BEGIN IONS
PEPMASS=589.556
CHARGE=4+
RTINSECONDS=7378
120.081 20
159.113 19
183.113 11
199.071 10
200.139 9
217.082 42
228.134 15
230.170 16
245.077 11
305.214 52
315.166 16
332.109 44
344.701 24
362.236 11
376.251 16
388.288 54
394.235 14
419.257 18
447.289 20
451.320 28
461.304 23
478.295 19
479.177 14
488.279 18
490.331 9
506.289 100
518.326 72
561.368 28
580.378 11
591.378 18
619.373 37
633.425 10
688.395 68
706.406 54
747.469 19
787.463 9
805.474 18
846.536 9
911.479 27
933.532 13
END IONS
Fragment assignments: {"120.081": "imm. F", "200.139": "internal VQ-CO", "217.082": "y2-H3PO4", "228.134": "internal VQ", "305.214": "tag ion", "315.166": "internal SVQ", "332.109": "y3-H3PO4", "362.236": "b1", "419.257": "b2", "478.295": "a3", "479.177": "y4-H3PO4", "488.279": "b3-H2O", "506.289": "b3", "580.378": "internal K[+304.2071]F", "591.378": "a4", "619.373": "b4", "633.425": "internal SIK[+304.2071]", "688.395": "b5-H2O", "706.406": "b5", "747.469": "internal NSIK[+304.2071]", "787.463": "b6-H2O", "805.474": "b6", "911.479": "y5-H3PO4", "933.532": "b7"}
Sequence: [+304.2071]-GGSISVQVNSIK[+304.2071]FDS[+79.9663]E (99%)
Formula: C87[13C]14H166N21[15N]4O36P
Theoretical neutral mass: 2354.2016 Da
Intensity explained: 65%
Bonds covered: 7 of 15
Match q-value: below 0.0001
Source protein: Nucleolar and coiled-body phosphoprotein 1 (NOLC1, Q14978)
Position in protein: 684-699
Order not shown by the fragments: V8-E16

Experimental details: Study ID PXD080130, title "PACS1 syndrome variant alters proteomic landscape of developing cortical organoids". Sample source (organism): Homo sapiens. The proteins were cleaved with trypsin. Instrument: Orbitrap Fusion Lumos, HCD.